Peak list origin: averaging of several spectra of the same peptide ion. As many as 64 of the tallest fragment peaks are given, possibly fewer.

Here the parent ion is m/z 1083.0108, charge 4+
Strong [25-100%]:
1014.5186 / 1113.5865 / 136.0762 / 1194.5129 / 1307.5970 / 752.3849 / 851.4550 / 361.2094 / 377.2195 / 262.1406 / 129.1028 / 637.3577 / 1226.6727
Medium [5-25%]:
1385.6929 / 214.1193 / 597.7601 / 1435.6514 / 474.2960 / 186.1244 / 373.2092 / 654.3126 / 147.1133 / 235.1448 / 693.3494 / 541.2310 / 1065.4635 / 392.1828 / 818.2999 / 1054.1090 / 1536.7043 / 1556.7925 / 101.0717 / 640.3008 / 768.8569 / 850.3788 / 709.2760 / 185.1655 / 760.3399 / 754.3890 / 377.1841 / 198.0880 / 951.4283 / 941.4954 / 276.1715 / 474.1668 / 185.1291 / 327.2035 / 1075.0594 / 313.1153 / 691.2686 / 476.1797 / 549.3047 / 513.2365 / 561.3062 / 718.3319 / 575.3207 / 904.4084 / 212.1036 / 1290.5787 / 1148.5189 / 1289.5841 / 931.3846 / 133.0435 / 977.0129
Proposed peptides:
1. KFTPTC(cam)DTNEIQTC(cam)TQEQLVNTYDNTLVYVDYIVDK (0.99)
Stretches of unproven order: K1-F2, P4-T5, C6-D7, C14-L19, V20-Y23, D24-T26
What each peak is:
ion	m/z
y1+	147.1133
y2+	262.1406
y3+	361.2094
y4+	474.2960
y5+	637.3577
y6+	752.3849
y7+	851.4550
y8+	1014.5186
y9+	1113.5865
y10+	1226.6727
y13+	1556.7925
b2+	276.1715
b3+	377.2195
b5+	575.3207
b7+	850.3788
b8+	951.4283
b9+	1065.4635
b10+	1194.5129
b10++	597.7601
b11+	1307.5970
b12+	1435.6514
b12++	718.3319
b13+	1536.7043
b13++	768.8569
b19++	1148.5189
y1-H2O+	129.1028
b11-H2O+	1289.5841
b11-NH3+	1290.5787
b13-NH3++	760.3399
VN-CO internal	186.1244
VN internal	214.1193
LVN internal	327.2035
DYI internal	392.1828
PTC(cam)D internal	474.1668
YVDY internal	541.2310
Imm-Q	101.0717
Imm-C(cam)	133.0435
Imm-Y	136.0762

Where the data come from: organism=Escherichia coli. Fragmentation | HCD.